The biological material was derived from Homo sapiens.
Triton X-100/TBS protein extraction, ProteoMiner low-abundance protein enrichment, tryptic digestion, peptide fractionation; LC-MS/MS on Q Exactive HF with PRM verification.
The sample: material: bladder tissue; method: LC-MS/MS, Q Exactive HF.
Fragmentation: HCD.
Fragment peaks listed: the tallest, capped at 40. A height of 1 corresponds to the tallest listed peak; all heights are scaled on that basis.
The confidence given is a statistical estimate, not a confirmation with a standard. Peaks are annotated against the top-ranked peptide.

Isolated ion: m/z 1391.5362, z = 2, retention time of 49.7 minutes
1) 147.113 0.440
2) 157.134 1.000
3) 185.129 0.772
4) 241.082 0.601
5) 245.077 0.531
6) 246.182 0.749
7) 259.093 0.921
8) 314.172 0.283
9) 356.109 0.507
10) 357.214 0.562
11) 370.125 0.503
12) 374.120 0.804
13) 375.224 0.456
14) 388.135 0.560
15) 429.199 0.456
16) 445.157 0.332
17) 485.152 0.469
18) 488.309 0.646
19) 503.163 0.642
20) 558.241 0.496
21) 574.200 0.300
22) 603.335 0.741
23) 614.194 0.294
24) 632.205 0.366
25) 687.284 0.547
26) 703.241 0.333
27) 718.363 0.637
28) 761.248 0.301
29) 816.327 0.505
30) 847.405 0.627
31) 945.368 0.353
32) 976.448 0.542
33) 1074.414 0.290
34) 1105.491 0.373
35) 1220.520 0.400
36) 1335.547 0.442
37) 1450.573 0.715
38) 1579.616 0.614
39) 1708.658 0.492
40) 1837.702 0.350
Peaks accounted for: y1 at 147.113; a2 at 157.134; b2 at 185.129; int. EE-H2O at 241.082; int. ED at 245.077; y2 at 246.182; int. EE at 259.093; b3 at 314.172; int. EDE-H2O at 356.109; y3-H2O at 357.214; int. EEE-H2O at 370.125; int. EDE at 374.120; y3 at 375.224; int. EEE at 388.135; b4 at 429.199; y4 at 488.309; int. EDEE at 503.163; b5 at 558.241; y5 at 603.335; b6 at 687.284; y6 at 718.363; b7 at 816.327; y7 at 847.405; b8 at 945.368; y8 at 976.448; b9 at 1074.414; y9 at 1105.491; y10 at 1220.520; y11 at 1335.547; y12 at 1450.573; y13 at 1579.616; y14 at 1708.658; y15 at 1837.702
Possible sequences: {"AIEDEEEEEEEDDDEEEDDLEVK": "secure, 99%"}
Mass error: +2.1 ppm | Matched intensity: 89% | Protein match: Protein disulfide-isomerase A4 (PDIA4, P13667) | Position in protein: 37-59 | Organism: Homo sapiens | Observed mass: 2781.058 Da | Order taken from the database: A1-I2